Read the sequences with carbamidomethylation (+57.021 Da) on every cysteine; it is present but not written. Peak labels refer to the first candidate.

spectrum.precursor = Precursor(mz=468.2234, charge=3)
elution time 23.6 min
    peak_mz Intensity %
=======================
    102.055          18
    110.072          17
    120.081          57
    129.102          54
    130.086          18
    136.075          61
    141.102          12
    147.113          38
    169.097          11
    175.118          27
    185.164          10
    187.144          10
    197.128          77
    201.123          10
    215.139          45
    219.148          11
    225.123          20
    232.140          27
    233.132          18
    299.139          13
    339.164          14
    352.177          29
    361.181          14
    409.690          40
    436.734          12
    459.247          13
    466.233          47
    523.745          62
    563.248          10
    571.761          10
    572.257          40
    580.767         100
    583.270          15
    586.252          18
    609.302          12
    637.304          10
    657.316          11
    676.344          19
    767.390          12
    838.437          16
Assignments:
102.055: a1
175.118: y1
215.139: a2
225.123: b2-H2O
232.140: y2
339.164: b3-H2O
352.177: y6++
361.181: y3
409.690: y7++
466.233: y8++
523.745: y9++
571.761: y10-H2O++
572.257: y10-NH3++
580.767: y10++
637.304: y11++
Proposed peptides:
  ELNDLDRGEEGR - 0.99
Chemical formula: C55H91N19O24
Monoisotopic mass: 1401.6484 Da
Precursor mass error: -0.0 ppm
Matched intensity: 48%
Bonds covered: 9 of 11
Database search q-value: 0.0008
From protein: NADP-dependent oxidoreductase domain-containing protein (100116032, A0A7M7G397)
Protein's organism: Nasonia vitripennis
Order taken from the database: R7-E9

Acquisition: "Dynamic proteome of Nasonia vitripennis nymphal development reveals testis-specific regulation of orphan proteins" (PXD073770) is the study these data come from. Sample species: Nasonia vitripennis. Protease for the digest: trypsin. What were the spectra measured on? Q Exactive HF.